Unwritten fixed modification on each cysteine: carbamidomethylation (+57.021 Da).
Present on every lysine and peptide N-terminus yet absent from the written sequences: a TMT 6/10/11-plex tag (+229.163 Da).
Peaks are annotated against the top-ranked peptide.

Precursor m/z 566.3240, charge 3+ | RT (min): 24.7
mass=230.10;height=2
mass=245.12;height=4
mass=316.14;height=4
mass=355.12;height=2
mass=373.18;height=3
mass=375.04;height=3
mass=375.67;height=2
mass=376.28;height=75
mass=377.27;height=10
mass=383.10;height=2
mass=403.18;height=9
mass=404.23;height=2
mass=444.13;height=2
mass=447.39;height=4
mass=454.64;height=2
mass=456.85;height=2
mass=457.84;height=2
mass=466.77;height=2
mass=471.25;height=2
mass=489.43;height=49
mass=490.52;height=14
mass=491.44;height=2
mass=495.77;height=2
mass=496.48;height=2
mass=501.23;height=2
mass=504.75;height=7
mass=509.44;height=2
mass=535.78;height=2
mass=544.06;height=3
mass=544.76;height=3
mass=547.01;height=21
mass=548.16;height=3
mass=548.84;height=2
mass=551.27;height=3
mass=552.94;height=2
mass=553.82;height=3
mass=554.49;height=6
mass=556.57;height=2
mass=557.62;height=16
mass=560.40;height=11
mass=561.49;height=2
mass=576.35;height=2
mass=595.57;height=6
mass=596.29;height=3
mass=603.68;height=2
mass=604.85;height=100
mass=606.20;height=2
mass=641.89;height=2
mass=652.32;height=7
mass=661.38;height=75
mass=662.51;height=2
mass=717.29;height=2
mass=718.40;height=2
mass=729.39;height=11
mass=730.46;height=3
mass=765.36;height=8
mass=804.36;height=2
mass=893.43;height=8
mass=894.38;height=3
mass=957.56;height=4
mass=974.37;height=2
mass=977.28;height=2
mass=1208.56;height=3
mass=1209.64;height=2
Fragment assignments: 376.28 [y1] | 489.43 [y2] | 245.12 [y2++] | 560.40 [y3] | 804.36 [y5] | 403.18 [y5++] | 551.27 [b3] | 652.32 [b4] | 765.36 [b5] | 893.43 [b6] | 447.39 [b6++] | 504.75 [b7++] | 1208.56 [b9] | 604.85 [b9++] | 661.38 [b10++] | 495.77 [b7-H2O++] | 377.27 [y1 13C] | 490.52 [y2 13C] | 561.49 [y3 13C] | 894.38 [b6 13C] | 1209.64 [b9 13C]
Call: GYTTLQDEAIK
Confidence: 0.99
Chemical formula: C70[13C]8H127N15[15N]2O24
Error: +3.1 ppm
Share of listed intensity explained: 74%
Bond coverage: 8 of 10
Residues the ladder does not order: G1-T3

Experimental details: Taxonomy: Homo sapiens. The sample: material: cells (streptavidin-enriched proximity-labeled proteins); genotype: doxycycline-inducible AT1R-APEX overexpression; extract: biotin-streptavidin enrichment; method: TMT multiplexed labeling, Orbitrap. The digesting enzyme was trypsin. Fragmentation mode: CID. Low-resolution MS/MS; allow 0.5 m/z on fragment masses.